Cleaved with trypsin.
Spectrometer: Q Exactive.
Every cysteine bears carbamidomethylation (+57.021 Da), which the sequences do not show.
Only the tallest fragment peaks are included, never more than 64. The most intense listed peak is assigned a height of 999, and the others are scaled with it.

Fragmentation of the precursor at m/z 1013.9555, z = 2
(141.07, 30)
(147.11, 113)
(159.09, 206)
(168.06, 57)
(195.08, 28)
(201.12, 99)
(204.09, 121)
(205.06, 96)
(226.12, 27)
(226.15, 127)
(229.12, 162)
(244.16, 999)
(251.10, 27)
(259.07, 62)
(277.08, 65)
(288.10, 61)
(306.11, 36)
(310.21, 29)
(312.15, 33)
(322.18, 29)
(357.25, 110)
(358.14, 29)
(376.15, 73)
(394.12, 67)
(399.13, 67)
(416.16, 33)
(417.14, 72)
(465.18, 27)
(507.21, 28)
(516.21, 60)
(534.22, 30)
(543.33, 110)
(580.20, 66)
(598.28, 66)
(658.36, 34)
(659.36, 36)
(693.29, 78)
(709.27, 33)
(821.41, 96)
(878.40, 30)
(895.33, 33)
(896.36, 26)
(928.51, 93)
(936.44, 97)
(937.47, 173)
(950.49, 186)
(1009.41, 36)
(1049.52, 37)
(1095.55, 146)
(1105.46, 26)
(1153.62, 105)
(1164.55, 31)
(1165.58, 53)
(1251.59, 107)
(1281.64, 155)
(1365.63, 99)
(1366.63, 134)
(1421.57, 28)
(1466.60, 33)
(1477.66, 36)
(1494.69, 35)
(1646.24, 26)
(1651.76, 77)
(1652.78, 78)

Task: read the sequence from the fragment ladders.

The precursor m/z of 1013.9555 at charge 2+ translates to a neutral mass of 2025.896 Da.

y ions: C-terminus first, starting mass water plus a proton (19.018):
y1 147.11: +128.09 = K
y2 244.16: +97.05 = P
y3 357.25: +113.09 = L/I
y4 543.33: +186.08 = W
y5 658.36: +115.03 = D
y6 821.41: +163.05 = Y
y7 936.44: +115.03 = D
y8 1049.52: +113.08 = L/I
y9 1164.55: +115.03 = D
y10 1251.59: +87.04 = S
y11 1365.63: +114.04 = N
y ion 1651.76: +286.13 = a stretch of undetermined residues
Subtract the last y ion from the whole peptide (MH+): 375.14 = a stretch of undetermined residues

b ladder from the N-terminus, baseline proton = 1.007:
b2 229.12: +228.11 = a gap (could be D + L/I, or E + V, or M + P, in either order)
b3 376.15: +147.03 = M(+15.99)
b5 534.22: +158.07 = a gap (could be A + S, or G + T, in either order)

From b 534.22, y 1365.63 and the neutral mass: 128.06 = Q

These steps get as far as [228.11]M(ox)[158.07]QNSDLDYDWLPK, leaving the gaps open. L is written for L/I.

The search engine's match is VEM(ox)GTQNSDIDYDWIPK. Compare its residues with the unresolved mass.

- VE: calculated 228.111, observed 228.11
- GT: calculated 158.069, observed 158.07
Its calculated mass is 2025.899 Da, and the precursor gives 2025.896.

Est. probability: 0.99
Peak assignments: y1 147.11, W immonium 159.09, a2 201.12, internal M(ox)G 205.06, y2-H2O 226.15, b2 229.12, y2 244.16, internal EM(ox)-H2O 259.07, internal EM(ox) 277.08, internal M(ox)GT-H2O 288.10, internal M(ox)GT 306.11, b3-CH4SO 312.15, y3 357.25, b3-H2O 358.14, b3 376.15, internal DYD 394.12, internal YDW 465.18, internal DIDY 507.21, b5-H2O 516.21, b5 534.22, y4 543.33, internal DYDW 580.20, b6-CH4SO 598.28, y5 658.36, y6 821.41, y7 936.44, y8 1049.52, y9 1164.55, y10 1251.59, y11 1365.63, y11 isotope 1366.63, y14 1651.76